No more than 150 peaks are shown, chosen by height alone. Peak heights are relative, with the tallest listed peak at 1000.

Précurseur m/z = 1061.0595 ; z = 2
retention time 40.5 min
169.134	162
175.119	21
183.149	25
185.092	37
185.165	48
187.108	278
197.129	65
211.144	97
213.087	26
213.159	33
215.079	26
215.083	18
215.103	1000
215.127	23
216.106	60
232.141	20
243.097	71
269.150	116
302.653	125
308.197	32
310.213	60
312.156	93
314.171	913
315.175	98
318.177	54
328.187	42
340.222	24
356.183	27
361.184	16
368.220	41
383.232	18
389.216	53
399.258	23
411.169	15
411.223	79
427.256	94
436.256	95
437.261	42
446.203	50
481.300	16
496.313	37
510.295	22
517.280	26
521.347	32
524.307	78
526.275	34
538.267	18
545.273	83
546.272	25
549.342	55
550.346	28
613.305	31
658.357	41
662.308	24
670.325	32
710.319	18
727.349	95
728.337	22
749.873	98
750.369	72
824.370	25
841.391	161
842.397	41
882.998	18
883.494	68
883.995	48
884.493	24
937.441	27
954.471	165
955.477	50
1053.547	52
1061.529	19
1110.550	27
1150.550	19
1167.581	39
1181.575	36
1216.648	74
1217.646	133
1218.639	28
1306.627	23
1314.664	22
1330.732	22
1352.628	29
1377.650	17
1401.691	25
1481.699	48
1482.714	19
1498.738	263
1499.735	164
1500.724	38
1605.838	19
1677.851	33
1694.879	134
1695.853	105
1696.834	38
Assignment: DVVLPVPSFNVLNGGSHAGNK (99%)
PTMs: none
Calculated monoisotopic mass: 2120.1015 Da
Backbone bonds with an ion: 17 of 20
Species: Echinococcus multilocularis
Labelled peaks:
  215.103 b2
  314.171 b3
  187.108 a2
  1498.738 y15
  954.471 y10
  1499.735 y15 M+1
  169.134 int PV-28
  841.391 y9
  1694.879 y17
  749.873 y15^2
  315.175 b3 M+1
  211.144 int LP
  727.349 y8
  427.256 b4
  545.273 int PSFNV
  524.307 b5
  750.369 y15^2 M+1
  197.129 int PV
  216.106 b2 M+1
  310.213 int VLP
  318.177 y3
  389.216 y4
  1053.547 y11
  955.477 y10 M+1
  446.203 int PSFN
  1481.699 y15-17
  185.165 int VL-28
  658.357 int PSFNVL
  842.397 y9 M+1
  1167.581 y12
  185.092 int PS
  496.313 a5
  526.275 y5
  1677.851 y17-17
  213.159 int VL
  670.325 y7
  613.305 y6
  937.441 y10-17
  824.370 y9-17
  183.149 int LP-28
  546.272 int PSFNV M+1
  1401.691 y14
  399.258 a4
  1314.664 y13
  1150.550 y12-17
  1482.714 y15-17 M+1
  710.319 y8-17

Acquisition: Organism: Echinococcus multilocularis. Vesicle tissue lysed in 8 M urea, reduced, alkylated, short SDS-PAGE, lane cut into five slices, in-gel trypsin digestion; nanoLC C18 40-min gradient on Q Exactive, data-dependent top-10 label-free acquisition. Recorded for this sample: material: metacestode vesicle tissue; method: nanoLC C18, Q Exactive, data-dependent label-free. Protein digestion was performed with trypsin. Note that fragmentation was by HCD.